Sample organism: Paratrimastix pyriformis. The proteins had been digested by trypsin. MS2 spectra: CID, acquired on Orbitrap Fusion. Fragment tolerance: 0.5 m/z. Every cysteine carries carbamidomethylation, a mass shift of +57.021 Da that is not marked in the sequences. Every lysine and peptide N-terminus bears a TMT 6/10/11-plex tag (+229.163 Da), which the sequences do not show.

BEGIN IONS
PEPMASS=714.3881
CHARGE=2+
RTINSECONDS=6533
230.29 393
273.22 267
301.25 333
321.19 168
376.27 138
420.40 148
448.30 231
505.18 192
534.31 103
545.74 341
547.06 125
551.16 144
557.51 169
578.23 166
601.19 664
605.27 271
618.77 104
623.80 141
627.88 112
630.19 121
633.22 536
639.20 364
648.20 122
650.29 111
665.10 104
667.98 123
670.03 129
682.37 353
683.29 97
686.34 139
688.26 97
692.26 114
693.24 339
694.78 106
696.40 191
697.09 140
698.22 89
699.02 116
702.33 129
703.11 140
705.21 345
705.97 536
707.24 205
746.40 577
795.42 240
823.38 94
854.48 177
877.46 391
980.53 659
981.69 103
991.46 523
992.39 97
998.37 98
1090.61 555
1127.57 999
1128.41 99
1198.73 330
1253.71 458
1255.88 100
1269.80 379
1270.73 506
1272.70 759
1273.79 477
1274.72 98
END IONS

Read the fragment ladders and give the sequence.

Precursor record: m/z 714.3881 | charge 2+ | neutral mass 1426.762 Da.

Start at 19.018 (water plus a proton) and follow the y series from the C-terminus:
y 551.16: +532.14 = residues left unassigned
y 682.37: +131.21 = M
y 795.42: +113.05 = L/I
y 980.53: +185.11 = possibly A + N, or G + Q
y 1127.57: +147.04 = F
Remainder from the last y ion to MH+: 300.20 = A with the terminal +229.16

Reading the b ions from the N-terminus, with a proton (1.007) as the start:
b1 301.25: +300.24 = A with the terminal +229.16
b2 448.30: +147.05 = F
b3 505.18: +56.88 = G
b4 633.22: +128.04 = Q
b5 746.40: +113.18 = L/I
b6 877.46: +131.06 = M
b7 991.46: +114.00 = N
b8 1090.61: +99.15 = V
b9 1253.71: +163.10 = Y
Final b -> MH+ less water: 156.05 = R

Result: AFGQLMNVYR, 1426.759 Da (calculated). These steps cannot tell L from I.

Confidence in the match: secure
Annotation: 273.22 -> a1; 301.25 -> b1; 321.19 -> y2-NH3; 448.30 -> b2; 505.18 -> b3; 534.31 -> y4-NH3; 551.16 -> y4; 605.27 -> a4; 633.22 -> b4; 682.37 -> y5; 683.29 -> y5 13C; 705.21 -> precursor-H2O^2+; 746.40 -> b5; 795.42 -> y6; 877.46 -> b6; 980.53 -> y8; 981.69 -> y8 13C; 991.46 -> b7; 992.39 -> b7 13C; 1090.61 -> b8; 1127.57 -> y9; 1128.41 -> y9 13C; 1253.71 -> b9